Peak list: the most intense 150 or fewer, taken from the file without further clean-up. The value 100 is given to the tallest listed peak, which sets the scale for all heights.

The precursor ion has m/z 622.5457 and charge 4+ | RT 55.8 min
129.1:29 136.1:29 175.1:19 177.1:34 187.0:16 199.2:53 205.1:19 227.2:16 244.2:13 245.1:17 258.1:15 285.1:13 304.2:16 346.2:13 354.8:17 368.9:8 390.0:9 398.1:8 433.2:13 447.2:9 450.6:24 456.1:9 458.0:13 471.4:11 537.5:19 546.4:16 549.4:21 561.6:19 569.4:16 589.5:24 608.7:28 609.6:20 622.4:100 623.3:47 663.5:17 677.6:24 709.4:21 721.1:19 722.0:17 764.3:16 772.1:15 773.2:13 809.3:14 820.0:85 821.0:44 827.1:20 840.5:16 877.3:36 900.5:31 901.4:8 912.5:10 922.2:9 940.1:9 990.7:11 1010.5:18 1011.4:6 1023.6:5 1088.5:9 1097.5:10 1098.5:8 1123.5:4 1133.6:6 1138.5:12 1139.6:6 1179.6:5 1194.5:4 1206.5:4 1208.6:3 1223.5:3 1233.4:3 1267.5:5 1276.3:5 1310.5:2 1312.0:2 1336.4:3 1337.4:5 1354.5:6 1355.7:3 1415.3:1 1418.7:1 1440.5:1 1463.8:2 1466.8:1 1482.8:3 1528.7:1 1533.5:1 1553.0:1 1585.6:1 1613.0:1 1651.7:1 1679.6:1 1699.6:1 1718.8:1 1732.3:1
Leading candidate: GFGFVTYSSTDEVDAAMTARPHK (confidence 99%)
PTMs: none | Formula: C109H163N29O36S | Share of listed intensity explained: 23% | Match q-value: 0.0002
Fragment matches:
mz,ion
177.1,a(2)
136.1,Y immonium
129.1,y(1)-H2O
608.7,y(5)
709.4,y(6)
549.4,y(10)^2+
537.5,y(4)
721.1,y(13)^2+
205.1,b(2)
663.5,y(12)^2+
840.5,y(7)
244.2,b(3)-H2O
990.7,y(18)^2+
1097.5,y(10)
940.1,y(17)^2+
1098.5,y(10) isotope
1179.6,y(11)-NH3

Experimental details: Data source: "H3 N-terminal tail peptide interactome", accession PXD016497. The sample comes from Xenopus laevis. Sample conditions: material: egg extract; extract: biotinylated H3.3 N-terminal tail peptide pull-down, streptavidin beads. The protease used was trypsin. The measurements used Orbitrap Fusion as the mass spectrometer and HCD for fragmentation. Fragment masses are of low resolution, good to about 0.5 m/z.